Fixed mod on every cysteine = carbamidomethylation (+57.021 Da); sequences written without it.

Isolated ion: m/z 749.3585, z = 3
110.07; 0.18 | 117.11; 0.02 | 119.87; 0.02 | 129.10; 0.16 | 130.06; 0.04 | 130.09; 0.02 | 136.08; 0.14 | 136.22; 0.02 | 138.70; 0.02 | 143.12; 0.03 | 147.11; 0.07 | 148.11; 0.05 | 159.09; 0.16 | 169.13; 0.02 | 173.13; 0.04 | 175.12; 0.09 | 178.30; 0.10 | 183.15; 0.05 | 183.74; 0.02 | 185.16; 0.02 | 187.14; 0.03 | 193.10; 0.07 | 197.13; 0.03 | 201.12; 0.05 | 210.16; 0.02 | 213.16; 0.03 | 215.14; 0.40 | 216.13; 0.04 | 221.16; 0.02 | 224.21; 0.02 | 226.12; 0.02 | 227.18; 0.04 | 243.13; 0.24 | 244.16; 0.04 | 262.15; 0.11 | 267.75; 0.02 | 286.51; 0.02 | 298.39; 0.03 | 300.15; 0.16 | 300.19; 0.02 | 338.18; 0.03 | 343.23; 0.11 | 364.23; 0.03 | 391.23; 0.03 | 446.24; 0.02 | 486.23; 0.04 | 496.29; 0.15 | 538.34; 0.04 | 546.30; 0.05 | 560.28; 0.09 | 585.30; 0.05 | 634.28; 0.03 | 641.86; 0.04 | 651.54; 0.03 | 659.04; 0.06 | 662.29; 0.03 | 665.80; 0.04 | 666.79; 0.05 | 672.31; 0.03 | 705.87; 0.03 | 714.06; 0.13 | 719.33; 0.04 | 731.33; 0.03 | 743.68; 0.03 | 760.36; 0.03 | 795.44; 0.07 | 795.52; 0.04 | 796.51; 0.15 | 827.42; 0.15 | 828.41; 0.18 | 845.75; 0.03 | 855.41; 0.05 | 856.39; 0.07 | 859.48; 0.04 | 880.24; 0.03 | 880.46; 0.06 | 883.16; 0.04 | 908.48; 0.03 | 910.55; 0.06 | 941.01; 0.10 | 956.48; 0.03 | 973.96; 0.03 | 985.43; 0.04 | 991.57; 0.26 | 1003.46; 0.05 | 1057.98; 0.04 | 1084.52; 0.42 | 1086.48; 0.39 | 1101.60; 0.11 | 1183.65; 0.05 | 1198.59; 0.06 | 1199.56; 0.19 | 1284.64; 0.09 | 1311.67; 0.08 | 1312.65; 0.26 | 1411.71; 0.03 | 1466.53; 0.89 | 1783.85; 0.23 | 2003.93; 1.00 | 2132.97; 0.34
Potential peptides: no confident match
Observed mass: 2245.054 Da

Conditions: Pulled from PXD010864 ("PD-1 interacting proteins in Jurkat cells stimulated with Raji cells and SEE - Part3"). The sample was taken from Homo sapiens. Sample details: strain: Jurkat T cells with Raji B cells; material: cell lysate; extract: Strep-Tactin affinity purification of PD-1 complexes. The protease here was trypsin. Spectra were acquired on Orbitrap Fusion Lumos. Note that fragments of known charge are reported as if singly charged.